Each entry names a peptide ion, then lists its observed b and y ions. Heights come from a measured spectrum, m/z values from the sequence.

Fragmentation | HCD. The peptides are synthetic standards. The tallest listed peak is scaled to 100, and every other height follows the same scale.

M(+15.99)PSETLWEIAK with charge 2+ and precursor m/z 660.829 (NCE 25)
147.113 31 (y1),
218.150 59 (y2),
245.095 100 (b2),
331.234 34 (y3),
332.127 17 (b3),
430.747 3 (y7 2+),
460.277 64 (y4),
461.170 18 (b4),
538.785 2 (y9 2+),
562.218 10 (b5),
587.311 50 (y10 2+),
646.356 99 (y5),
675.302 13 (b6),
759.440 43 (y6),
860.488 59 (y7),
861.381 8 (b7),
989.530 45 (y8),
990.424 26 (b8),
1076.562 93 (y9),
1103.508 12 (b9),
1173.615 38 (y10)

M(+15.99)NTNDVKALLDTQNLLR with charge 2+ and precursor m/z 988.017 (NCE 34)
175.119 23 (y1),
262.086 24 (b2),
288.203 9 (y2),
363.133 9 (b3),
515.330 6 (y4),
592.203 18 (b5),
642.885 10 (y11 2+),
643.389 8 (y5),
692.420 5 (y12 2+),
744.436 62 (y6),
857.478 6 (y15 2+),
859.463 38 (y7),
972.547 52 (y8),
1085.631 57 (y9),
1156.668 100 (y10),
1284.763 73 (y11),
1383.832 23 (y12),
1498.859 16 (y13),
1612.902 12 (y14)

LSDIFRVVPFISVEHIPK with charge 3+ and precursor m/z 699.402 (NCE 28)
147.113 16 (y1),
201.123 29 (b2),
244.166 53 (y2),
316.150 12 (b3),
357.250 10 (y3),
361.713 2 (y6 2+),
366.706 7 (b6 2+),
405.229 21 (y7 2+),
416.240 24 (b7 2+),
429.234 3 (b4),
461.771 22 (y8 2+),
465.774 16 (b8 2+),
494.309 11 (y4),
514.300 33 (b9 2+),
583.832 56 (y10 2+),
587.835 15 (b10 2+),
623.351 20 (y5),
633.366 3 (y11 2+),
644.377 4 (b11 2+),
722.420 22 (y6),
732.404 10 (b6),
801.948 3 (b14 2+),
809.452 95 (y7),
831.472 39 (b7),
834.485 18 (y14 2+),
870.478 36 (b15 2+),
891.027 13 (y15 2+),
922.536 31 (y8),
927.020 26 (b16 2+),
930.541 100 (b8),
948.541 27 (y16 2+),
992.057 37 (y17 2+),
1069.604 11 (y9),
1166.657 45 (y10),
1174.662 52 (b10),
1287.746 5 (b11),
1602.889 4 (b14)

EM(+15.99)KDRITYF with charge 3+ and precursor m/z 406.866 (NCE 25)
166.086 100 (y1),
277.085 3 (b2),
329.150 5 (y2),
338.658 1 (b5 2+),
395.200 2 (b6 2+),
445.724 17 (b7 2+),
471.756 1 (y7 2+),
527.255 19 (b8 2+),
545.273 1 (y8 2+),
676.308 1 (b5),
789.392 1 (b6),
890.440 4 (b7)

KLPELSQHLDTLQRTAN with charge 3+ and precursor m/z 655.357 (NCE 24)
133.061 3 (y1),
242.186 14 (b2),
461.247 2 (y4),
467.261 6 (b8 2+),
516.278 1 (y9 2+),
523.803 5 (b9 2+),
581.317 3 (b10 2+),
584.807 3 (y10 2+),
589.305 4 (y5),
631.841 2 (b11 2+),
688.383 1 (b12 2+),
692.352 4 (y12 2+),
702.389 1 (y6),
748.894 4 (y13 2+),
803.437 4 (y7),
813.416 2 (y14 2+),
861.942 100 (y15 2+),
918.464 20 (y8),
918.484 20 (y16 2+),
933.515 1 (b8),
1031.548 3 (y9)

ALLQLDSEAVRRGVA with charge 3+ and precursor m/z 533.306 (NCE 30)
185.128 21 (b2),
298.213 3 (b3),
364.730 1 (y7 2+),
426.271 1 (b4),
472.767 16 (y9 2+),
530.281 15 (y10 2+),
586.823 58 (y11 2+),
650.852 77 (y12 2+),
707.394 100 (y13 2+),
763.936 3 (y14 2+)

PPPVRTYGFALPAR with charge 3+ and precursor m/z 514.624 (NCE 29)
172.108 1 (y3 2+),
175.119 5 (y1),
195.113 3 (b2),
343.209 9 (y3),
456.293 3 (y4),
527.330 3 (y5),
576.320 1 (y10 2+),
625.854 3 (y11 2+),
674.380 100 (y12 2+),
722.907 75 (y13 2+),
731.420 1 (y7),
995.531 1 (y9)

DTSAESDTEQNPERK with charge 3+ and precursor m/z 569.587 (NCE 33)
147.113 3 (y1),
217.082 27 (b2),
265.158 2 (y4 2+),
303.214 9 (y2),
304.114 4 (b3),
322.180 1 (y5 2+),
375.151 3 (b4),
386.209 2 (y6 2+),
432.257 1 (y3),
450.730 1 (y7 2+),
501.254 13 (y8 2+),
504.194 2 (b5),
529.309 25 (y4),
558.768 10 (y9 2+),
591.226 1 (b6),
602.284 46 (y10 2+),
643.352 12 (y5),
666.805 55 (y11 2+),
702.323 50 (y12 2+),
745.840 100 (y13 2+),
771.411 11 (y6),
796.363 1 (y14 2+),
900.453 4 (y7),
1001.501 6 (y8),
1116.528 3 (y9),
1203.560 5 (y10),
1332.603 1 (y11)

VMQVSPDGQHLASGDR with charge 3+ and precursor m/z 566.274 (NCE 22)
175.119 3 (y1),
231.116 25 (b2),
359.175 38 (b3),
378.193 1 (y7 2+),
434.199 2 (y4),
458.243 11 (b4),
470.733 8 (y9 2+),
505.237 4 (y5),
528.247 6 (y10 2+),
545.275 7 (b5),
576.773 53 (y11 2+),
618.321 3 (y6),
620.289 100 (y12 2+),
669.823 79 (y13 2+),
733.853 68 (y14 2+),
755.379 3 (y7),
799.373 5 (y15 2+),
940.460 1 (y9),
942.435 2 (b9),
1152.539 1 (y11)

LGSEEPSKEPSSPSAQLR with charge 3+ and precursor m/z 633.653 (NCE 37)
171.113 18 (b2),
175.119 9 (y1),
258.145 10 (b3),
288.203 3 (y2),
336.195 22 (y6 2+),
379.711 2 (y7 2+),
387.187 3 (b4),
416.262 3 (y3),
471.754 5 (y9 2+),
487.299 10 (y4),
516.230 2 (b5),
571.272 2 (b11 2+),
574.331 29 (y5),
600.323 3 (y11 2+),
613.283 1 (b6),
643.839 1 (y12 2+),
671.383 62 (y6),
692.365 15 (y13 2+),
700.315 2 (b7),
756.886 1 (y14 2+),
758.416 18 (y7),
828.410 2 (b8),
845.448 16 (y8),
864.924 2 (y16 2+),
893.434 7 (y17 2+),
942.500 100 (y9),
957.452 5 (b9),
1071.543 20 (y10),
1141.537 1 (b11),
1199.638 3 (y11),
1286.670 4 (y12),
1383.723 3 (y13)

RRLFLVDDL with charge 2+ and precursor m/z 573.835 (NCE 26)
132.102 2 (y1),
247.129 2 (y2),
313.210 1 (b2),
343.727 1 (b5 2+),
362.156 1 (y3),
393.261 5 (b6 2+),
450.774 86 (b7 2+),
461.224 1 (y4),
508.288 100 (b8 2+),
990.562 1 (y8)

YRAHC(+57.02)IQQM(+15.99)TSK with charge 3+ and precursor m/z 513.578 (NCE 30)
147.113 19 (y1),
234.145 12 (y2),
264.638 17 (b4 2+),
335.193 8 (y3),
344.653 100 (b5 2+),
369.676 5 (y6 2+),
401.195 28 (b6 2+),
465.224 33 (b7 2+),
482.228 13 (y4),
506.234 12 (y8 2+),
528.268 63 (b4),
529.253 39 (b8 2+),
602.771 13 (b9 2+),
610.282 28 (y10 2+),
610.286 28 (y5),
653.295 6 (b10 2+),
688.298 35 (b5),
738.345 52 (y6),
801.382 17 (b6),
851.429 16 (y7),
1011.460 8 (y8)

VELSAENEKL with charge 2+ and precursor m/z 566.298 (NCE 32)
132.102 2 (y1),
229.118 100 (b2),
260.197 16 (y2),
342.202 6 (b3),
352.185 1 (y6 2+),
389.239 6 (y3),
395.701 1 (y7 2+),
429.234 1 (b4),
452.243 2 (y8 2+),
500.271 1 (b5),
503.282 14 (y4),
516.764 1 (y9 2+),
632.325 12 (y5),
703.362 22 (y6),
790.394 60 (y7),
872.400 1 (b8),
903.478 64 (y8),
1032.521 17 (y9)

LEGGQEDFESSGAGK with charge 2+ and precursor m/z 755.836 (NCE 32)
147.113 23 (y1),
204.134 44 (y2),
243.134 91 (b2),
275.171 18 (y3),
300.155 21 (b3),
332.193 38 (y4),
419.225 51 (y5),
485.235 7 (b5),
506.257 95 (y6),
635.299 58 (y7),
729.305 8 (b7),
782.368 75 (y8),
897.395 95 (y9),
1026.438 89 (y10),
1211.517 22 (y12),
1268.539 100 (y13),
1397.582 13 (y14)